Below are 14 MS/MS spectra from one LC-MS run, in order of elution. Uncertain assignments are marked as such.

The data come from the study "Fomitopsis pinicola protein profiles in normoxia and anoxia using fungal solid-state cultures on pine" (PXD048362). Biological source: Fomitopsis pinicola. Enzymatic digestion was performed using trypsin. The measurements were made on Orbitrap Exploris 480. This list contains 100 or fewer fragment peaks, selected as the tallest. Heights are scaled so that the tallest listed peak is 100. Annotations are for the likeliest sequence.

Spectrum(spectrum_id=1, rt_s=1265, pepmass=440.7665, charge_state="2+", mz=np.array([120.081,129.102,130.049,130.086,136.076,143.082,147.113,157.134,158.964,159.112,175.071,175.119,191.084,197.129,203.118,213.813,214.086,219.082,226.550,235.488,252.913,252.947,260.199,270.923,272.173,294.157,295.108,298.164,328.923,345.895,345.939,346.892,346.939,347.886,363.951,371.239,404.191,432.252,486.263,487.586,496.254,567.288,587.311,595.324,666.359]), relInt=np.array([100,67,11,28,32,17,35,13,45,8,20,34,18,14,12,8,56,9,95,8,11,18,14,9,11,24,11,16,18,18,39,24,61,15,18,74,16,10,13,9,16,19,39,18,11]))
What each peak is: nothing assigned
Best hit: unknown

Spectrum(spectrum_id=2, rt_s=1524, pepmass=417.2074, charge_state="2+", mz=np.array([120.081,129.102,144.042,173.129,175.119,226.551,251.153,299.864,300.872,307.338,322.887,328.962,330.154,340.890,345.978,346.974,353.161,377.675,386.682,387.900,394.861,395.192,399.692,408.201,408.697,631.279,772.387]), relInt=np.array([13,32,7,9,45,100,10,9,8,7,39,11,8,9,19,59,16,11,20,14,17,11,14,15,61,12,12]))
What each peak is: nothing assigned
Best hit: no peptide assigned

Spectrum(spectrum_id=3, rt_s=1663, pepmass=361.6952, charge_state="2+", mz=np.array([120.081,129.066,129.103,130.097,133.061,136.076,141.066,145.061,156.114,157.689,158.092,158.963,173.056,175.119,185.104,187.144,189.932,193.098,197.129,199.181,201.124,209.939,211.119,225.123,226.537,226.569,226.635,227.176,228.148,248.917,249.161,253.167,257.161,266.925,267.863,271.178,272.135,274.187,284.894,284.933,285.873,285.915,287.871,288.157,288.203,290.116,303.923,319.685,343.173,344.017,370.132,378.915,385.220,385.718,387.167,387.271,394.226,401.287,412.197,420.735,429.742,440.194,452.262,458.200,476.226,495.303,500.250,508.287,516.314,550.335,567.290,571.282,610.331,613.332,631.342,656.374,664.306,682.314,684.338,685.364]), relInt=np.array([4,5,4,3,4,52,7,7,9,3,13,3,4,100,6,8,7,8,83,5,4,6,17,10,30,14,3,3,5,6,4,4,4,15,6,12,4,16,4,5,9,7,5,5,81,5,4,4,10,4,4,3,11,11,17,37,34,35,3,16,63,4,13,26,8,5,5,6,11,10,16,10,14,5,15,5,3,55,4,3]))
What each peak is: nothing assigned
Best hit: no reliable match

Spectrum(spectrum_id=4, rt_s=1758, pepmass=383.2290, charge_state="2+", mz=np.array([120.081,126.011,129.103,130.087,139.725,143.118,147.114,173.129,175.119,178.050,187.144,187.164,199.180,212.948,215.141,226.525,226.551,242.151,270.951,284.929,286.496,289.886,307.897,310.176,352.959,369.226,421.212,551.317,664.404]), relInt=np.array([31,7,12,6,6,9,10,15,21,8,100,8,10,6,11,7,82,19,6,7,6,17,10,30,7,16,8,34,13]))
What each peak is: 120.08 (imm F), 129.10 (y1-H2O), 130.09 (y1-NH3), 147.11 (y1), 187.14 (a2), 215.14 (b2), 551.32 (y5), 664.40 (y6)
Best hit: TLFGVTK (confidence 0.35)

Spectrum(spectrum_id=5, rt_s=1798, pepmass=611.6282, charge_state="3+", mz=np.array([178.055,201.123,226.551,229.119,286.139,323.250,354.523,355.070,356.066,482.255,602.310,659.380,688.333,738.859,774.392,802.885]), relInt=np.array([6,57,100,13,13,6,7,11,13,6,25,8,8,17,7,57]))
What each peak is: 201.12 (a2), 229.12 (b2), 286.14 (b3), 602.31 (y11²⁺), 659.38 (y6), 688.33 (y13²⁺), 738.86 (y14²⁺), 802.89 (y16²⁺)
Best hit: DLGATGDGRTDDTAALQR (confidence 0.90)
Mods: none | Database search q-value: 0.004

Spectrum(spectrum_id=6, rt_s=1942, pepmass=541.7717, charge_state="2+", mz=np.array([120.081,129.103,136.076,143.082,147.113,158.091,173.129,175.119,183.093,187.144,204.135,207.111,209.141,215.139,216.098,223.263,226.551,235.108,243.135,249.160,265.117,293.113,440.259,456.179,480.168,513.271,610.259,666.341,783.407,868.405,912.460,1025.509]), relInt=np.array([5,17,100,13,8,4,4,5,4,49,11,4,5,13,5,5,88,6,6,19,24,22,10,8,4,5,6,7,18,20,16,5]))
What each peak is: nothing assigned
Best hit: no reliable match

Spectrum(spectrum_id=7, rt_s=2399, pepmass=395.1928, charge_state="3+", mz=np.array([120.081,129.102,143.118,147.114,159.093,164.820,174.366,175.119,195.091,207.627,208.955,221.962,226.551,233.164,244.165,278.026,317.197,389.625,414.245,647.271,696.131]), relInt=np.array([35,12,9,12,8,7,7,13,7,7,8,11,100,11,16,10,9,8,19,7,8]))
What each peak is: 120.08 (imm F), 159.09 (imm W), 175.12 (y1), 207.63 (y4²⁺), 317.20 (y3), 414.25 (y4)
Best hit: SPHDWFPAAR (confidence 0.70)

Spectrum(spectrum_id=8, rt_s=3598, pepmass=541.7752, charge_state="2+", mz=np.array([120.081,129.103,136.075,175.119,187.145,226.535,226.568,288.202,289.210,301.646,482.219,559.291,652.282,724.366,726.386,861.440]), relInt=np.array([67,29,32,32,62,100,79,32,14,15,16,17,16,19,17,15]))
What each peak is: nothing assigned
Best hit: no peptide assigned

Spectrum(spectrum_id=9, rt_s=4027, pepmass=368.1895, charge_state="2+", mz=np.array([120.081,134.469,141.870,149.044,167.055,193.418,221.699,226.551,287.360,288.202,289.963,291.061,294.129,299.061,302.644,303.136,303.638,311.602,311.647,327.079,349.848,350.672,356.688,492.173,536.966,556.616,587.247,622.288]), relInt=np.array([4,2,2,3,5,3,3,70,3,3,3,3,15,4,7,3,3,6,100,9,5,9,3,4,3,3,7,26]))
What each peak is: nothing assigned
Best hit: none found

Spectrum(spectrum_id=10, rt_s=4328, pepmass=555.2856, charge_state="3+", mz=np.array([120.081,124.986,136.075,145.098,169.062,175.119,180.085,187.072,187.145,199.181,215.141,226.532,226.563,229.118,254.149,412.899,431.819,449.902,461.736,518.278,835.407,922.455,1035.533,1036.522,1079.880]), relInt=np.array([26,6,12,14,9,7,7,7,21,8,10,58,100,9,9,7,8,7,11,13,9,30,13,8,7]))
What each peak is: 120.08 (imm F), 136.08 (imm Y), 169.06 (b2-H2O), 175.12 (y1), 187.07 (b2), 461.74 (y7²⁺), 518.28 (y8²⁺), 835.41 (y6), 922.46 (y7), 1035.53 (y8)
Best hit: EGIDTIISYNHVFR (confidence 0.90)
Mods: none | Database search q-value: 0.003

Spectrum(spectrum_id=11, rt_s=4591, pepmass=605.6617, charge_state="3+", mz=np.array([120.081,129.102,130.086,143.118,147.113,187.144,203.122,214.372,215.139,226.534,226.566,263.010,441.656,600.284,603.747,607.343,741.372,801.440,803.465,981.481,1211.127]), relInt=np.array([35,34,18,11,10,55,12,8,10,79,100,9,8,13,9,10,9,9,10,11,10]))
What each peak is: nothing assigned
Best hit: unidentified

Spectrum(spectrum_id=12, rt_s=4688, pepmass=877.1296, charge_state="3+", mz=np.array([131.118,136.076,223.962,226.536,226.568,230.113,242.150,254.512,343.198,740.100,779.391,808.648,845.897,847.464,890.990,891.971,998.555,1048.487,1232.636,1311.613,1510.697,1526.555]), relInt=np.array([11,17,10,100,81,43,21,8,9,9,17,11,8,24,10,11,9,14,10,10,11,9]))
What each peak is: 136.08 (imm Y), 230.11 (b2), 343.20 (b3), 847.46 (y15²⁺), 890.99 (y16²⁺)
Best hit: TQIYETLSPLNGQVNHNTLAFIR (confidence 0.60)

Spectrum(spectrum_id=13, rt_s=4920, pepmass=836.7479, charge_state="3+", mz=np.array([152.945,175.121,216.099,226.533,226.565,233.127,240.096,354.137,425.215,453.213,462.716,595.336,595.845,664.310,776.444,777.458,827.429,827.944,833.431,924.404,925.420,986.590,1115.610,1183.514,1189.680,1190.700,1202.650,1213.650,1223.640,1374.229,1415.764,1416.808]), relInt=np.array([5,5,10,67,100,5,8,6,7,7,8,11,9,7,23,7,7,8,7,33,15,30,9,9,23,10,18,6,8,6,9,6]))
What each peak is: 216.10 (b2), 462.72 (y7²⁺), 664.31 (y5), 924.40 (y7), 1183.51 (y9)
Best hit: TNVGTHFLLTQLC(+57.02)VPYMEEQK (confidence 0.55)

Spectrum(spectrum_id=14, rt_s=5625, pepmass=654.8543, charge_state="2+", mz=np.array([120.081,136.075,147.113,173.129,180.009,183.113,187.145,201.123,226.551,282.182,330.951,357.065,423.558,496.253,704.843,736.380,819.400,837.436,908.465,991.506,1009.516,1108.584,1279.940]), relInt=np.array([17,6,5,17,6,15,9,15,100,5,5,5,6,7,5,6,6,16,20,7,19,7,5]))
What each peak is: nothing assigned
Best hit: unassigned